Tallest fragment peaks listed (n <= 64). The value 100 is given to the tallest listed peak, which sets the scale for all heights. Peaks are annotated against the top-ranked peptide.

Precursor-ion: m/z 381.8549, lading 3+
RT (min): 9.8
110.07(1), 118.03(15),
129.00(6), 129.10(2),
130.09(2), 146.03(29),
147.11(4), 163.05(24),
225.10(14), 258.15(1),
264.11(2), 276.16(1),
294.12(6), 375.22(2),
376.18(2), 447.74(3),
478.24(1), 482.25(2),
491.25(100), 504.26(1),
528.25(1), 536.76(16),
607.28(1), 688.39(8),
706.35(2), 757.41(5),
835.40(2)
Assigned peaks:
mz,ion
688.39,y6
264.11,b3-18
376.18,prec-17^3
110.07,imm(H)
Plausible peptides:
- GSHC[Propionamide]LEVTVQ | toss-up, 40%
- KEYMDSLEK picked at isotope +1 | long shot, 20%
Different peptides fit this precursor.
Observed mass: 1142.543 Da

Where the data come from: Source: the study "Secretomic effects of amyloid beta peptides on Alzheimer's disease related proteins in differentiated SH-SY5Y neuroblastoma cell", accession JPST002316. The sample was obtained from Homo sapiens. Conditions of this sample: strain: SH-SY5Y; material: culture medium (secretome); differentiation: retinoic acid and BDNF; dose: 100 µg/mL; medium: DMEM with 10% FBS; method: nanoLC ZenoTOF 7600 DDA. The protease used was trypsin. Fragmentation: HCD.